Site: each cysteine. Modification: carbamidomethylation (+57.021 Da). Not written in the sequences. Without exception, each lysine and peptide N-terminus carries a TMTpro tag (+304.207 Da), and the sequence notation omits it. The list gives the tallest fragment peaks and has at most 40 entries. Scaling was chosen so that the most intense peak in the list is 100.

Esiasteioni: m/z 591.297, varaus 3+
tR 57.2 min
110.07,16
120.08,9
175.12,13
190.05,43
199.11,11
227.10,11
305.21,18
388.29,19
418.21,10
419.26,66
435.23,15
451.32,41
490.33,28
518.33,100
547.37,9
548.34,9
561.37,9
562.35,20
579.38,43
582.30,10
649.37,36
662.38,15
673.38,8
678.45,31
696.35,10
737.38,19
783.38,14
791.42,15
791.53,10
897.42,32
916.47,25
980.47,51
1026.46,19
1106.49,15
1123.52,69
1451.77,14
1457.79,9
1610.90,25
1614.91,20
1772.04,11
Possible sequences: {"NVMPENSNFPYR": 0.99}
Mods: only the fixed ones
Theoretical neutral mass: 1770.8684 Da
Backbone bonds with an ion: 10 of 11
Source protein: Adenylate kinase 5 (Ak5, A0A8I6GL77)
Precursor neutral mass: 1770.869 Da
Residues whose order the peaks leave open: P10-Y11
Interpreted peaks:
* 175.12 = y1
* 435.23 = y3
* 582.30 = y4
* 696.35 = y5
* 783.38 = y6
* 897.42 = y7
* 1026.46 = y8
* 1123.52 = y9
* 419.26 = b1
* 518.33 = b2
* 649.37 = b3
* 418.21 = y3-NH3
* 1106.49 = y9-NH3
* 490.33 = a2
* 199.11 = int. PE-CO
* 227.10 = int. PE
* 120.08 = Imm-F
* 305.21 = whole tag

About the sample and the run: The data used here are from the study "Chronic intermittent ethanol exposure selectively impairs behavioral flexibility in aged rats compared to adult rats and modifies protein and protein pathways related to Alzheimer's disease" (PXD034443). Sampled organism(s): Rattus norvegicus. Sample conditions: material: hippocampus; time: aged (70 weeks old at start); tmt mix: ethanol gavage and water gavage rats; fraction: 24. Protein digestion was performed with trypsin. Acquisition was done on Q Exactive HF.